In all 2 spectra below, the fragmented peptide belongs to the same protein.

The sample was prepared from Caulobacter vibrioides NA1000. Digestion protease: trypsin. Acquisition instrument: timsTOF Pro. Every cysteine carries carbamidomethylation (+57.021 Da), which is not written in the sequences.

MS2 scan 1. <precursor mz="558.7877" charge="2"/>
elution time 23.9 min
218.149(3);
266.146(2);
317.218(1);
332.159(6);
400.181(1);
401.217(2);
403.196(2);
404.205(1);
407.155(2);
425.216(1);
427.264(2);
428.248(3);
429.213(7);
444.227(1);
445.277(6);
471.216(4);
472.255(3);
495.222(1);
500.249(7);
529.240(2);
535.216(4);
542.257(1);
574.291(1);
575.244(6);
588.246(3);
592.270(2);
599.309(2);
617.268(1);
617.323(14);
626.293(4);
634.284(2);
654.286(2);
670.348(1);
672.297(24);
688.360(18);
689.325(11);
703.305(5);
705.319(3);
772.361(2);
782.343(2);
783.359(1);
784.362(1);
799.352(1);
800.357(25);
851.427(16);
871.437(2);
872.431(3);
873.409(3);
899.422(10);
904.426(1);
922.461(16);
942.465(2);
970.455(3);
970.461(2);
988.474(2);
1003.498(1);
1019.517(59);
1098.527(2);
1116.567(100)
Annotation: 218.149 y(2), 317.218 y(3), 445.277 y(4), 617.323 y(6), 688.360 y(7), 851.427 y(8), 922.461 y(9), 1019.517 y(10), 266.146 b(3), 429.213 b(4), 500.249 b(5), 672.297 b(7), 800.357 b(8), 899.422 b(9), 970.461 b(10), 427.264 y(4)-H2O, 428.248 y(4)-NH3, 599.309 y(6)-H2O, 670.348 y(7)-H2O, 654.286 b(7)-H2O, 782.343 b(8)-H2O, 401.217 a(4), 472.255 a(5), 772.361 a(8), 942.465 a(10), 1116.567 precursor, 332.159 internal PAY, 400.181 internal GDQV, 403.196 internal PAYA, 407.155 internal YAGD, 575.244 internal PAYAGD
Proposed peptide: PPAYAGDQVAK [near certain, 99%]

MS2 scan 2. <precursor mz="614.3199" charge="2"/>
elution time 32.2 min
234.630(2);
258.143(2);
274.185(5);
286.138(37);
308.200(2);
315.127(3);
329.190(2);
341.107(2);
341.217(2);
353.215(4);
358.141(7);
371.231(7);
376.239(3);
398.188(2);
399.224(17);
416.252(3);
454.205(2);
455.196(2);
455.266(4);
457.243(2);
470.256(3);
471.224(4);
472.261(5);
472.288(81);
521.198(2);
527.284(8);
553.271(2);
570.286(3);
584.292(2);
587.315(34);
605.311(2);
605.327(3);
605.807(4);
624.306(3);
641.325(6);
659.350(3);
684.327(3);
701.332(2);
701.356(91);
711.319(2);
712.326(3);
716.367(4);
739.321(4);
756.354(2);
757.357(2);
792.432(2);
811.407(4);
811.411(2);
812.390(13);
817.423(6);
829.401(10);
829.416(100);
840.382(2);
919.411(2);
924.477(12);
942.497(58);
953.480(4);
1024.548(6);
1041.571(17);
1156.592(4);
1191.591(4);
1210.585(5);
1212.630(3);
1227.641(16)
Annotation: 274.185 y(2), 472.288 y(4), 587.315 y(5), 701.356 y(6), 829.416 y(7), 942.497 y(8), 1041.571 y(9), 1156.592 y(10), 286.138 b(3), 399.224 b(4), 527.284 b(5), 641.325 b(6), 756.354 b(7), 455.266 y(4)-NH3, 570.286 y(5)-NH3, 684.327 y(6)-NH3, 811.407 y(7)-H2O, 812.390 y(7)-NH3, 924.477 y(8)-H2O, 1024.548 y(9)-NH3, 624.306 b(6)-NH3, 739.321 b(7)-NH3, 258.143 a(3), 371.231 a(4), 605.311 precursor-H2O²⁺, 605.807 precursor-NH3²⁺, 341.217 internal VLQ
Proposed peptide: ADVLQNDPTVR [near certain, 99%]

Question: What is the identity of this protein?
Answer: TonB-dependent receptor (CCNA_03023, A0A0H3CAJ6).

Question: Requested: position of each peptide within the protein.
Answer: PPAYAGDQVAK (45-55), ADVLQNDPTVR (91-101).

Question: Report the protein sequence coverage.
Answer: 3% (22 of 721 residues).